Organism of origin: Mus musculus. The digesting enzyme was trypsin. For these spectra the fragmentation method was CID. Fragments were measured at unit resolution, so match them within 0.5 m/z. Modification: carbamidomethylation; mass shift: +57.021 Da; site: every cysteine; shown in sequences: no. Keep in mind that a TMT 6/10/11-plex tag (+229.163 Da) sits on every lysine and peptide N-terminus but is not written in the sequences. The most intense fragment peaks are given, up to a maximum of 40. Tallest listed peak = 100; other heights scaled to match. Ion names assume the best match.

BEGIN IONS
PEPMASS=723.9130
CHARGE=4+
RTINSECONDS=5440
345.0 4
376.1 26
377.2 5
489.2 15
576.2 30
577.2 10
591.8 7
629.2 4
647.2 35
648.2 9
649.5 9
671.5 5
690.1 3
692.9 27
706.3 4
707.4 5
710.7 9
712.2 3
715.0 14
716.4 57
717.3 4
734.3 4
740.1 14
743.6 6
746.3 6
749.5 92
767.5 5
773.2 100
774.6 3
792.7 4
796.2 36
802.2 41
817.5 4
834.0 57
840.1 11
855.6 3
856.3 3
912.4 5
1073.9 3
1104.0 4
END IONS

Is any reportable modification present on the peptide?
No, none to report.

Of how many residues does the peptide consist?
22 amino acid residues.

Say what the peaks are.
y1 (376.1), y2 (489.2), y3 (576.2), y4 (647.2), y5 (746.3), y6 (817.5), y11(2+) (734.3), y14(2+) (912.4), b5 (740.1), b15(3+) (649.5), b16(3+) (692.9), b17(2+) (1073.9), b17(3+) (716.4), b18(3+) (749.5), b19(3+) (773.2), b20(3+) (802.2), y4-H2O (629.2), y1+i (377.2), y3+i (577.2), y4+i (648.2)

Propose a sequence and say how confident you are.
LLAVNNTNLQDVRHEEAVASLK (confidence 99%)

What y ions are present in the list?
y1, y2, y3, y4, y5, y6, y11 and y14.